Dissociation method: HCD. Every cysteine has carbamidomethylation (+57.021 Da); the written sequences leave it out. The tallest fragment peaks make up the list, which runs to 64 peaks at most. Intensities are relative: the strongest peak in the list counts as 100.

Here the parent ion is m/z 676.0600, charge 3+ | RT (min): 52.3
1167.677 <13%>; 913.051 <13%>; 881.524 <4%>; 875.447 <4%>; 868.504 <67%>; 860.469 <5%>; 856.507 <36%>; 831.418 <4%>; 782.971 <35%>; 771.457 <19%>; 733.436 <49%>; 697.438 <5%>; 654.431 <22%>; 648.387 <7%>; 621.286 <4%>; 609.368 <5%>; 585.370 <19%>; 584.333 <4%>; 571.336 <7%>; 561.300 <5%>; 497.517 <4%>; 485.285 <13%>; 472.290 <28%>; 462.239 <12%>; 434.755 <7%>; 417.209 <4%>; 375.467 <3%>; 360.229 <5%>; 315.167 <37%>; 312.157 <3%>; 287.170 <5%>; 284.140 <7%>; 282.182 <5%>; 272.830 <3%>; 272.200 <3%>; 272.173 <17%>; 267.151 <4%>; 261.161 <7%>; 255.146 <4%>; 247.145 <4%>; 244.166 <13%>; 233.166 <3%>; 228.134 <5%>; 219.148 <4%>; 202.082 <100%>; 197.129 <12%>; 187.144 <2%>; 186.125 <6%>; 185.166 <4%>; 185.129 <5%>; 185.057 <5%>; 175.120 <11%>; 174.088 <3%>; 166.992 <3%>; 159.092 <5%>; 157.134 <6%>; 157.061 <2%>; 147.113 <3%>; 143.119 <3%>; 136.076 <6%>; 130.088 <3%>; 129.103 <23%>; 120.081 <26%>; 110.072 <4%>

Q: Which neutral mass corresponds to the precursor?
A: Using (m/z − 1.00728) × 3, the mass is 2025.158 Da.

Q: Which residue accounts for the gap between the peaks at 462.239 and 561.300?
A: The two peaks differ by 99.061; this matches valine (V), residue mass 99.068.

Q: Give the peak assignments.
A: y1 +R at 175.120 | y2 +P at 272.173 | y4 +SL at 472.290 | y5 +I at 585.370 | y6 +W at 771.457 | y7 +P at 868.504 | y7++ at 434.755 | y10 +GNK at 1167.677 | y10++ at 584.333 | y11++ +K at 648.387 | y13++ +IG at 733.436 | y14++ +V at 782.971 | y15++ +F at 856.507 | y15+++ at 571.336 | y16++ +I at 913.051 | b2 +SN at 202.082 | b3 +I at 315.167 | b4 +F at 462.239 | b5 +V at 561.300 | y2-NH3 at 255.146 | y4-NH3++ at 228.134 | b2-NH3 at 185.057 | a2 at 174.088 | a3 at 287.170 | internal GK at 186.125 | internal FV-CO at 219.148 | internal IF-CO at 233.166 | internal FV at 247.145 | internal IF at 261.161 | internal PW at 284.140 | internal IFV at 360.229 | Imm-F at 120.081 | Imm-W at 159.092

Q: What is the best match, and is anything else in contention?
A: SNIFVIGKGNKPWISLPR - 0.99